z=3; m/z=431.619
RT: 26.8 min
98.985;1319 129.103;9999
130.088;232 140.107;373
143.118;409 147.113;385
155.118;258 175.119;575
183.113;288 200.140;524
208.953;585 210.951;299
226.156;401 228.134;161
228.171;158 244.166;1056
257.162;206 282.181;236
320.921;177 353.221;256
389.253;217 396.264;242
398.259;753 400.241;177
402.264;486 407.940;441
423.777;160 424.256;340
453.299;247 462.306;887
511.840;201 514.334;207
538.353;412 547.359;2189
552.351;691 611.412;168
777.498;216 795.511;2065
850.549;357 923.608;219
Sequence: AKAVKPK[Propionyl]AAKPK
Conf.: strong
PTMs: propionylation on K7
Formula: C60H109N17O14
Matched intensity: 77%
Bonds covered: 9 of 11
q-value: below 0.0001
Observed mass: 1291.835 Da
Order not fixed by the main ion series: P6-K7, A9-K10
Peak identities:
98.985;1319[unassigned] 129.103;9999[y1-18]
130.088;232[y1-17] 140.107;373[unassigned]
143.118;409[unassigned] 147.113;385[y1]
155.118;258[unassigned] 175.119;575[unassigned]
183.113;288[b2-17] 200.140;524[b2]
208.953;585[unassigned] 210.951;299[unassigned]
226.156;401[y2-18] 228.134;161[unassigned]
228.171;158[unassigned] 244.166;1056[y2]
257.162;206[unassigned] 282.181;236[unassigned]
320.921;177[unassigned] 353.221;256[b4-17]
389.253;217[unassigned] 396.264;242[internal-AVKP]
398.259;753[y7^2] 400.241;177[unassigned]
402.264;486[unassigned] 407.940;441[y11^3]
423.777;160[unassigned] 424.256;340[internal-PK[Propionyl]AA]
453.299;247[unassigned] 462.306;887[y8^2]
511.840;201[y9^2] 514.334;207[y5]
538.353;412[unassigned] 547.359;2189[y10^2]
552.351;691[internal-PK[Propionyl]AAK] 611.412;168[y11^2]
777.498;216[unassigned] 795.511;2065[y7]
850.549;357[b8] 923.608;219[y8]

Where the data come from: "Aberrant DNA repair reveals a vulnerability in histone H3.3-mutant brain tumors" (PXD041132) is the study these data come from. Organism: Homo sapiens. Recorded for this sample: strain: U2OS; material: cells (histone gel bands from total extract). Protease for the digest: trypsin. These are HCD spectra acquired on Q Exactive HF.